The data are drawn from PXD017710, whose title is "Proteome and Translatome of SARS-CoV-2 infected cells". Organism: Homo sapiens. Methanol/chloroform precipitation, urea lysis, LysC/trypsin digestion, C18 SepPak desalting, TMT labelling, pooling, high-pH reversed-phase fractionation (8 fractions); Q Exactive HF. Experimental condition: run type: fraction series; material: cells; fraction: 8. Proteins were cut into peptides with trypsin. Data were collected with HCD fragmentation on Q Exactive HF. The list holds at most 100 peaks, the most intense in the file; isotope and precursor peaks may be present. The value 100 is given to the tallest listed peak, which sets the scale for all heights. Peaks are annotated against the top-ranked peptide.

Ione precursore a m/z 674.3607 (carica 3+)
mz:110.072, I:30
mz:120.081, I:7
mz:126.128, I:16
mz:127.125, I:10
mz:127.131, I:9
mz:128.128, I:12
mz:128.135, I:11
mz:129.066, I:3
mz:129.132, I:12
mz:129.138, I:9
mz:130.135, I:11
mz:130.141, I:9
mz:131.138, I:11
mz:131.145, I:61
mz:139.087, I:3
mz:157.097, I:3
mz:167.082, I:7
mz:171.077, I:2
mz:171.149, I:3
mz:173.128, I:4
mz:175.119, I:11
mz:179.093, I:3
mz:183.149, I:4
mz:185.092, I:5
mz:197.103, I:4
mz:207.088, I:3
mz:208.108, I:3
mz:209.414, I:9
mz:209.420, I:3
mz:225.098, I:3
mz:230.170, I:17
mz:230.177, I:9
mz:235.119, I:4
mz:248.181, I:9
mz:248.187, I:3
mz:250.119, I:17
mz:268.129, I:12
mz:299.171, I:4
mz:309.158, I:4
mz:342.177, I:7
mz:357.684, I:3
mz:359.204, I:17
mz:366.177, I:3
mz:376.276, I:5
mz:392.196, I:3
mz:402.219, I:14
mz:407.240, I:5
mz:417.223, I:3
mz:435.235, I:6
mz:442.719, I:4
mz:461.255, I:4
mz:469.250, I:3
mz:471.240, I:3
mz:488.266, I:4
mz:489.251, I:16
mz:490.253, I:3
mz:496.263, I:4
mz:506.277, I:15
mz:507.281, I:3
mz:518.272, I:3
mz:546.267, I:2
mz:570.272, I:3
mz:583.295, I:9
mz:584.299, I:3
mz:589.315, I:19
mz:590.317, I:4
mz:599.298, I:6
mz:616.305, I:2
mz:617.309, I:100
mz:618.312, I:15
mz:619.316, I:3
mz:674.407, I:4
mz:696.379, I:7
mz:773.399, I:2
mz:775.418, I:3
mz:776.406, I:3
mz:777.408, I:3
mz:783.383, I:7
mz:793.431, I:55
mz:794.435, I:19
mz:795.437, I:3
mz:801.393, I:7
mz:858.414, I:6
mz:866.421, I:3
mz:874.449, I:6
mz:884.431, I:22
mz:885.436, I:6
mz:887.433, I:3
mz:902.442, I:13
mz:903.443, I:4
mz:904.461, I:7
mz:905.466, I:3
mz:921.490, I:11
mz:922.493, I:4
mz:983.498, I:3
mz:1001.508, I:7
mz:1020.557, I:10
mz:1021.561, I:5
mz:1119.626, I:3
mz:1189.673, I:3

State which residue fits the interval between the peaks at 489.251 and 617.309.
Gap 128.058: glutamine (Q), residue mass 128.059.

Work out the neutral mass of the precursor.
The neutral mass is 2020.060 Da, from (m/z − 1.00728) × 3.

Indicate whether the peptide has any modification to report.
Yes. On the peptide: a TMT 6/10/11-plex tag on the N-terminus.

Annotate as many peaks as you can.
175.119 y1 +R | 359.204 y3 +PS | 496.263 y4 +H | 583.295 y5 +S | 696.379 y6 +L | 793.431 y7 +P | 921.490 y8 +Q | 1020.557 y9 +V | 1119.626 y10 +V | 402.219 b2 +[+229.1629]-GD | 489.251 b3 +S | 617.309 b4 +Q | 801.393 b6 +PS | 902.442 b7 +T | 1001.508 b8 +V | 342.177 y3-NH3 | 775.418 y7-H2O | 776.406 y7-NH3 | 904.461 y8-NH3 | 471.240 b3-H2O | 599.298 b4-H2O | 783.383 b6-H2O | 884.431 b7-H2O | 983.498 b8-H2O | 589.315 a4 | 773.399 a6 | 874.449 a7 | 157.097 internal PS-CO | 167.082 internal PS-H2O | 185.092 internal PS | 197.103 internal SH-CO | 207.088 internal SH-H2O | 225.098 internal SH | 235.119 internal HP | 435.235 internal PLSH | 619.316 internal PLSHPS | 110.072 imm(H) | 230.170 intact tag | 126.128 reporter ion | 127.125 reporter ion | 127.131 reporter ion | 128.128 reporter ion | 128.135 reporter ion | 129.132 reporter ion | 129.138 reporter ion | 130.135 reporter ion | 130.141 reporter ion | 131.138 reporter ion | 131.145 reporter ion | 490.253 b3 iso1 | 584.299 y5 iso1 | 590.317 a4 iso1 | 618.312 b4 iso1 | 777.408 y7-NH3 iso1 | 794.435 y7 iso1 | 795.437 y7 iso2 | 885.436 b7-H2O iso1 | 903.443 b7 iso1 | 905.466 y8-NH3 iso1 | 922.493 y8 iso1 | 1021.561 y9 iso1

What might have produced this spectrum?
[+229.1629]-GDSQPSTVVQPLSHPSR
Reliability: high

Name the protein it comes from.
Isoform B of Annexin A13 (ANXA13, P27216-2), residues 21 to 37.

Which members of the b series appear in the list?
b2, b3, b4, b6, b7 and b8.

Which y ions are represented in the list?
y1, y3, y4, y5, y6, y7, y8, y9 and y10.

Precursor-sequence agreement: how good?
Error +3.1 ppm vs. calculated m/z 674.3586.